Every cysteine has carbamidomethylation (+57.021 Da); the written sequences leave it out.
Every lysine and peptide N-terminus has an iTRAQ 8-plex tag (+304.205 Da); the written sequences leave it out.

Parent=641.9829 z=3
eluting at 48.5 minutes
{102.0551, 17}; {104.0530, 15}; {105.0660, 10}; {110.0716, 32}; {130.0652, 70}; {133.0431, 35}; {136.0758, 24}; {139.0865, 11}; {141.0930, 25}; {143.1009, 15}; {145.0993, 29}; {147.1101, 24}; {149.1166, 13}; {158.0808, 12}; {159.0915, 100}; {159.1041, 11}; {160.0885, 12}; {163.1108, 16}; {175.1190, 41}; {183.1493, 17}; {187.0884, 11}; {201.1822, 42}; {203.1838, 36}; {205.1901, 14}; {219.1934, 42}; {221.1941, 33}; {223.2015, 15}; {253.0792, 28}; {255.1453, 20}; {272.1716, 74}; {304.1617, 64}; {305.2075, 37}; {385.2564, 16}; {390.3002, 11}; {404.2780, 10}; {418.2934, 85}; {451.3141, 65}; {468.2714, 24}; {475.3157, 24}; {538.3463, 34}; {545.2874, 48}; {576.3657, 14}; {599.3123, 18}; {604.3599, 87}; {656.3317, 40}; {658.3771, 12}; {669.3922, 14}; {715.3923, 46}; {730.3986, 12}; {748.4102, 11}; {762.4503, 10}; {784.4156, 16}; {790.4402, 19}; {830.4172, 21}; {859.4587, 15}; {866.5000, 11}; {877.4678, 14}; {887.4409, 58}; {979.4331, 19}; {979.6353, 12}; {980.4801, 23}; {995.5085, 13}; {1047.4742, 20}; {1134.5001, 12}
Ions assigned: E immonium at 102.0551 | C(cam) immonium at 133.0431 | W immonium at 159.0915 | y1+ at 175.1190 | y2-NH3+ at 255.1453 | y2+ at 272.1716 | y3+ at 385.2564 | a1+ at 390.3002 | b1+ at 418.2934 | b2+ at 475.3157 | y4+ at 545.2874 | a3+ at 576.3657 | b3+ at 604.3599 | y5+ at 658.3771 | y6+ at 715.3923 | a4+ at 762.4503 | b4+ at 790.4402 | y7+ at 830.4172 | b5-H2O+ at 859.4587 | b5+ at 877.4678 | y8+ at 887.4409 | y9+ at 1047.4742 | y10+ at 1134.5001
Call: LGEWSCGN[Deamidated]GLCIPR
Chance of being right: 99%
Formula: C75[13C]7H130N23[15N]O25S2 | Precursor mass error: -0.9 ppm | Cleavages seen: 13 of 13 | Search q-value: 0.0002 | Source protein: Putative low-density lipoprotein receptor-related protein 2-like (C7M84_024484, A0A3R7MI68) | Organism: Penaeus vannamei | Neutral mass: 1922.927 Da | Stretches of unproven order: none

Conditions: The sample was obtained from Penaeus vannamei. Recorded for this sample: material: hepatopancreas; treatment: white spot syndrome virus infection; time: 12 h post infection. The digestion used trypsin. These spectra were measured on Q Exactive HF.